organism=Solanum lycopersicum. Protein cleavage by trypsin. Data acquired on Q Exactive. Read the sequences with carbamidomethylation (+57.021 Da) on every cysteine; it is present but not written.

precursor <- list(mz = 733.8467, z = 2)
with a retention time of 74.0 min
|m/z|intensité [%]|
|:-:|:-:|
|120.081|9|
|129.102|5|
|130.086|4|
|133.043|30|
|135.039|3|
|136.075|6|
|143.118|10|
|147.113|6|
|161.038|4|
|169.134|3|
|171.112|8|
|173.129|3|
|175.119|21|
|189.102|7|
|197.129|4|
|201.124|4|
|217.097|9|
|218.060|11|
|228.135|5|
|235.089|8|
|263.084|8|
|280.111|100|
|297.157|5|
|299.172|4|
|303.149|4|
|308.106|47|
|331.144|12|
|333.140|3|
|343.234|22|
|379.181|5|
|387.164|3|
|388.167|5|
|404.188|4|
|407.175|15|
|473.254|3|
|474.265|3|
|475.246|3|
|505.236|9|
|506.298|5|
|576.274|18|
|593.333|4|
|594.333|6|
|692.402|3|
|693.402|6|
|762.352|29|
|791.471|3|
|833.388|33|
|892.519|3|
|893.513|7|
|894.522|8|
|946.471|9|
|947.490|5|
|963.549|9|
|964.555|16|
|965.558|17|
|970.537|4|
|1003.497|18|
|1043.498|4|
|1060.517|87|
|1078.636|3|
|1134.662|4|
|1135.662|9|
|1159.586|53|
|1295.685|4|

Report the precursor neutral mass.
(m/z − 1.00728) × 2 = 1465.679 Da.

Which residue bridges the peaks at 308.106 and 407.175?
Observed difference: 99.069. Matching residue: valine (V). Residue mass: 99.068.

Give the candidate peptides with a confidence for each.
* CFVGGLAWATNDR: 99%

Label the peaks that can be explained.
120.08 imm F, 133.04 a1, 175.12 y1, 228.14 internal GGL, 280.11 a2, 299.17 internal GGLA, 308.11 b2, 379.18 a3, 387.16 y3-NH3, 404.19 y3, 407.18 b3, 505.24 y4, 576.27 y5, 762.35 y6, 833.39 y7, 946.47 y8, 1003.50 y9, 1043.50 y10-NH3, 1060.52 y10, 1159.59 y11
Looks chimeric with: GLCGIATVVSYPVK (2+), giving 147.11 y1, 171.11 b2, 331.14 b3, 343.23 y3, 388.17 b4, 506.30 y4, 593.33 y5, 692.40 y6, 791.47 y7, 892.52 y8, 963.55 y9